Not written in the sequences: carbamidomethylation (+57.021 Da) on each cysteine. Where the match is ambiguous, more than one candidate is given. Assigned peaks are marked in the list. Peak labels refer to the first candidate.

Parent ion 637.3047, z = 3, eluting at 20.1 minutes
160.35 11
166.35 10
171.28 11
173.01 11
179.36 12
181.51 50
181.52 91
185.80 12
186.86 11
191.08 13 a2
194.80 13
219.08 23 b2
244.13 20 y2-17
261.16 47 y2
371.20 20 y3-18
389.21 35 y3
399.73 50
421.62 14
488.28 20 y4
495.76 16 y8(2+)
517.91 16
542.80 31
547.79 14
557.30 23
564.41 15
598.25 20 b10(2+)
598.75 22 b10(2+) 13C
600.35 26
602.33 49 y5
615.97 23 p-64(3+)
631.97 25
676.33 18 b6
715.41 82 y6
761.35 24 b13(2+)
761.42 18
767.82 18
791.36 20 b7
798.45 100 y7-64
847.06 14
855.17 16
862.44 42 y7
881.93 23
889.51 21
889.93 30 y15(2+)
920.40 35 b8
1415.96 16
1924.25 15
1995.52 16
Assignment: MSTKEVDEQM[Oxidation]LNVQNK, probability 0.99
PTMs: oxidation on M10
Calculated mass: 1908.8921 Da
Error: +0.1 ppm
Organism: Chlamydomonas reinhardtii
Residues the ladder does not order: T3-V6, N15-K16

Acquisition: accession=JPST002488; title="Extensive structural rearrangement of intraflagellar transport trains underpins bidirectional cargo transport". organism=Chlamydomonas reinhardtii. Recorded for this sample: strain: CC-4422 (dhc1b-3, mt+); genotype: dhc1b-3 temperature-sensitive dynein-2 heavy chain mutant; material: cilia; treatment: 34 °C for 10 hours, in situ DSSO cross-linking; medium: Tris-acetate-phosphate (TAP); extract: DSSO cross-linked peptides, size exclusion chromatography fraction; fraction: SEC C4. Peptides were produced with trypsin as the protease. The instrument used was Orbitrap Eclipse.